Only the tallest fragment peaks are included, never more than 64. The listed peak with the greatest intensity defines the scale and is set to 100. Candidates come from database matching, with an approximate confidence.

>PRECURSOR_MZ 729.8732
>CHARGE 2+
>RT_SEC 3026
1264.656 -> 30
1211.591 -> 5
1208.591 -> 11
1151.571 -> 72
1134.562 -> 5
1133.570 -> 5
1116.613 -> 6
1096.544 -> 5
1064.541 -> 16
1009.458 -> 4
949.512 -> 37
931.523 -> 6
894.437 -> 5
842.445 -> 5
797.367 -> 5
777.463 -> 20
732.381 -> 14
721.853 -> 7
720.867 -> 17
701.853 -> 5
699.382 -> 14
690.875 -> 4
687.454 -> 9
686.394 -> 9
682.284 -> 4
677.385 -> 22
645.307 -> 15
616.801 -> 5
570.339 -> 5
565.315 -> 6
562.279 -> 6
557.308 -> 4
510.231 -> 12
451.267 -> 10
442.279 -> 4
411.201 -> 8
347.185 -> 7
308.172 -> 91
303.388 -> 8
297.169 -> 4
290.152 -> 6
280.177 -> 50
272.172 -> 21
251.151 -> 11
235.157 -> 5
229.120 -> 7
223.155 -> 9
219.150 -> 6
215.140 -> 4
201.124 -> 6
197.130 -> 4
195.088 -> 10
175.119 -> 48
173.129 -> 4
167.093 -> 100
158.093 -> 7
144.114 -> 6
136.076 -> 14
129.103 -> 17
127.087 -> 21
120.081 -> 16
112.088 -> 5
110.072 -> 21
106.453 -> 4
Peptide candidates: {"H[Carbamidomethyl]LSDGDIVLYNR": "85%"}
Modifications: carbamidomethylation on H1
Molecular formula: C63H99N19O21
Calculated monoisotopic mass: 1457.7263 Da
Error: +3.8 ppm
Explained intensity: 62%
Backbone bonds with an ion: 7 of 11
Neutral mass: 1457.732 Da
Matched peaks: a1 at 167.093; b2 at 308.172; y10 at 1151.571; a2 at 280.177; y1 at 175.119; y8 at 949.512; y11 at 1264.656; H immonium at 110.072; y6 at 777.463; precursor-H2O²⁺ at 720.867; y9 at 1064.541; Y immonium at 136.076; b4 at 510.231; int DI at 229.120; y1-NH3 at 158.093; int LS at 201.124; y4 at 565.315; b8 at 894.437; R-NH3 immonium at 112.088; y10-H2O at 1133.570; b6 at 682.284; int LS-CO at 173.129

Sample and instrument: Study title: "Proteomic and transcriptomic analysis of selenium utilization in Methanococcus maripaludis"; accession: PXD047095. Sample from Methanococcus maripaludis. Sample conditions: strain: JJ (DSM 2067); genome: CP026606; material: cells; medium: McSe medium. The proteins underwent trypsin digestion. Precursors were fragmented using HCD; instrument: Q Exactive.